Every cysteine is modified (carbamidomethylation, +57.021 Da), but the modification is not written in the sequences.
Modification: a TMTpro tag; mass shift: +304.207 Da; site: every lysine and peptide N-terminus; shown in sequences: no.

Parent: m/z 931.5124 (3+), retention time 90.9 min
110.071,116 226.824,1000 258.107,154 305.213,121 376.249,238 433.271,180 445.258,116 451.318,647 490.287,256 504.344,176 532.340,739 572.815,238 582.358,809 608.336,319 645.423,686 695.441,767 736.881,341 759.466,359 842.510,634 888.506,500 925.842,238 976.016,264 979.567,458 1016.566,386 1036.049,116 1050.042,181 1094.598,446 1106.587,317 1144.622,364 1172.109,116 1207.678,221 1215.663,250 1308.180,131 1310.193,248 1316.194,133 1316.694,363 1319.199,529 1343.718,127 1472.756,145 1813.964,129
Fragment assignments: 451.318 y1; 582.358 y2; 695.441 y3; 842.510 y4; 979.567 y5; 490.287 y5++; 1094.598 y6; 1207.678 y7; 376.249 b1; 433.271 b2; 532.340 b3; 645.423 b4; 759.466 b5; 888.506 b6; 1016.566 b7; 1144.622 b8; 1215.663 b9; 1343.718 b10; 1472.756 b11; 1813.964 b14; 976.016 b15++; 1172.109 y17-NH3++; 504.344 a3; 925.842 prec-NH3+++; 258.107 int. EQ; 110.071 Imm-H; 305.213 cleaved tag
Matches:
- AGVLNEQQAQELIDHFIMK (0.99)
PTMs: only the fixed ones
Elemental formula: C112[13C]14H204N28[15N]4O36S
Explained intensity: 70%
Backbone bonds with an ion: 18 of 18
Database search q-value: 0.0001
Observed mass: 2791.515 Da
Order not shown by the fragments: none

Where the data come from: The proteins had been digested by trypsin. For these measurements the instrument was Orbitrap Fusion Lumos.